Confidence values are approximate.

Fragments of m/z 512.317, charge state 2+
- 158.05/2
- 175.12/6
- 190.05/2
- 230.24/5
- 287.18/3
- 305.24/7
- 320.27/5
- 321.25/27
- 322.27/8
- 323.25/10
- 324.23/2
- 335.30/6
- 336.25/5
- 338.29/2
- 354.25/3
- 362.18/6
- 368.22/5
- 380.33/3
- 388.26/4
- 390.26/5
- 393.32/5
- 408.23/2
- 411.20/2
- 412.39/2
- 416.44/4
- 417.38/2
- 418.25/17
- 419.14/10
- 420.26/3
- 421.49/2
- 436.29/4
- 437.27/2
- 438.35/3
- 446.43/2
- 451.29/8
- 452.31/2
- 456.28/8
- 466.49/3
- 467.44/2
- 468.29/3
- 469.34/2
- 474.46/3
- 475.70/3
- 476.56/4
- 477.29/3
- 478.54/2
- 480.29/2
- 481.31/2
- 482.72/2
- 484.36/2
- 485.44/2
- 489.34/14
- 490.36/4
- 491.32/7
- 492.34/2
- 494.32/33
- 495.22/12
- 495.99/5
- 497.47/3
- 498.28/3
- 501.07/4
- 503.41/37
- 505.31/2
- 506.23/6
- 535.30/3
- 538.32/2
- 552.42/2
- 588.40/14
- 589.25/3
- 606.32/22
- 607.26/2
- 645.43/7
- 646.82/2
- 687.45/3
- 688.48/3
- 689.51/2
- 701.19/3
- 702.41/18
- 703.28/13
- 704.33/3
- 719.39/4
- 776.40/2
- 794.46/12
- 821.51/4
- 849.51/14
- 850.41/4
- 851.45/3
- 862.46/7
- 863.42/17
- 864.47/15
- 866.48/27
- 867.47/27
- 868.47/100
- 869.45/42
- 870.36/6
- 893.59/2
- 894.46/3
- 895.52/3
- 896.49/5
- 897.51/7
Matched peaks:
- 606.32: y6
- 849.51: b6
- 588.40: b3
- 489.34: b2
- 645.43: b4
- 362.18: y3-NH3
- 175.12: y1
- 821.51: a6
- 535.30: y5
Rank 1: (tmtpro)-IAVGGFR
Confidence: 90%
Modifications: a TMTpro tag on the N-terminus; Cleavages seen: 5 of 6; Source protein: Keratin, type II cuticular Hb5 (KRT85, P78386); Protein positions: 66-72; Protein's organism: Homo sapiens; Measured neutral mass: 1022.619 Da

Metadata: The sample was taken from Homo sapiens. Recorded for this sample: strain: HEK293; material: streptavidin pulldown of cell lysate; extract: biotinylated proteins (BASU proximity labelling, streptavidin enrichment); mixed conditions: ZIKV sfRNA-BoxB or control RNA motif, Zika virus or mock infection. The protease used was trypsin. Recorded with CID fragmentation (instrument: Q Exactive HF).